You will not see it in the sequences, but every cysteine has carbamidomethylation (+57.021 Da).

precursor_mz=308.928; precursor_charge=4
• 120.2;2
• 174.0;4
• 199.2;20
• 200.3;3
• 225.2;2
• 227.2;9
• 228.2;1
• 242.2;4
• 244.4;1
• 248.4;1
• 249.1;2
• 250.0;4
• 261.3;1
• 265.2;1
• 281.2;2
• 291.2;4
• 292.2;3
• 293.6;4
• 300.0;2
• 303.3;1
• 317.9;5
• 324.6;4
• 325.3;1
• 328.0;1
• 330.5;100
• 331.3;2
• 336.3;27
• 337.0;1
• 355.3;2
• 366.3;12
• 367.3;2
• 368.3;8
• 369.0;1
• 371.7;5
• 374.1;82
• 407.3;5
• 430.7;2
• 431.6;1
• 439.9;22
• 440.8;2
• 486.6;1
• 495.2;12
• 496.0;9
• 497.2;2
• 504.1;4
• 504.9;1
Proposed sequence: LLQFPHVHNK (prob. 0.99)
Mods: none | Elemental formula: C58H89N17O13 | Calculated mass: 1231.6826 Da | Share of listed intensity explained: 46% | Backbone bonds with an ion: 5 of 9 | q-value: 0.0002 | From protein: Protein DltD (dltD, A0A0H3K6Z5) | Protein positions: 171-180 | Residues whose order the peaks leave open: H6-K10
Annotation: y5^2+ 317.9, y6^2+ +P 366.3, y7^2+ +F 439.9, y8^3+ +Q 336.3, y9^3+ +L 374.1, b2 +LL 227.2, a2 199.2, imm. F 120.2

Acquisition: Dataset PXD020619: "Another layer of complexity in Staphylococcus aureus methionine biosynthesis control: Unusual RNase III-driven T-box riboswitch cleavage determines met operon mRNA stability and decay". Organism(s): Staphylococcus aureus subsp. aureus str. Newman. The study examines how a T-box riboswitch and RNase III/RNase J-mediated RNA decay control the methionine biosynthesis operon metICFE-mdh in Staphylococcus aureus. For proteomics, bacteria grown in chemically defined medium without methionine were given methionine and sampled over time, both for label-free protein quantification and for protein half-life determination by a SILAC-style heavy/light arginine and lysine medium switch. Sample conditions: strain: Newman; material: cells; medium: chemically defined medium without methionine; treatment: methionine addition after methionine deprivation; dose: 10 mM methionine; time: 60 min after methionine addition; method: Orbitrap Elite, label-free. Enzyme: trypsin. The experiment used CID for fragmentation. The fragment scans are low resolution (about ±0.5 m/z).